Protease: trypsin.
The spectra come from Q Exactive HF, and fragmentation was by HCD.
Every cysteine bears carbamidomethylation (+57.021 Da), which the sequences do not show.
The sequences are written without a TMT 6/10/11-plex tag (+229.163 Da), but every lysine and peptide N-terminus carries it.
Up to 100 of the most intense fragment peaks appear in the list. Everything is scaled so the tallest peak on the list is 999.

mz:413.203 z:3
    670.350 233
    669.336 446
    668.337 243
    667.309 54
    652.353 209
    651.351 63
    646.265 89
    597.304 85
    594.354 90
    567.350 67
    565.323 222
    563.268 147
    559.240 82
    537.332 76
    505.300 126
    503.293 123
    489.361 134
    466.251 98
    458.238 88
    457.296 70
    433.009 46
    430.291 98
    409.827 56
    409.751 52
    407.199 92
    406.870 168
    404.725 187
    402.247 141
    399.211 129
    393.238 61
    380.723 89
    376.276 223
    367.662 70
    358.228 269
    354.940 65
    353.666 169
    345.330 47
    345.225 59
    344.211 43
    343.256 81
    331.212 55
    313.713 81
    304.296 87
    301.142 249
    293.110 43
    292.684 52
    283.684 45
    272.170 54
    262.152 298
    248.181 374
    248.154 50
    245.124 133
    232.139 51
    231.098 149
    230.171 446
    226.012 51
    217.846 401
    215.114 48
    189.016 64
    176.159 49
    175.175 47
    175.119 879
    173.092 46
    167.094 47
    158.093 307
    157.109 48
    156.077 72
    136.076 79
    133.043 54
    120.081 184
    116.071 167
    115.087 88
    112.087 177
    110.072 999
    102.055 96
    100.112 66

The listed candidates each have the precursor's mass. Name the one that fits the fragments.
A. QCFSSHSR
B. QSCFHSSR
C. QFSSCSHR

C = QFSSCSHR.

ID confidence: 95%
Matched peaks: y1 175.119; y3 399.211; y4 559.240; y5 646.265; b1 358.228; b2 505.300; y1-H2O 157.109; y1-NH3 158.093; prec-H2O^3 407.199; Imm-H 110.072; Imm-R-NH3 112.087; Imm-F 120.081; Imm-C(cam) 133.043; cleaved tag 230.171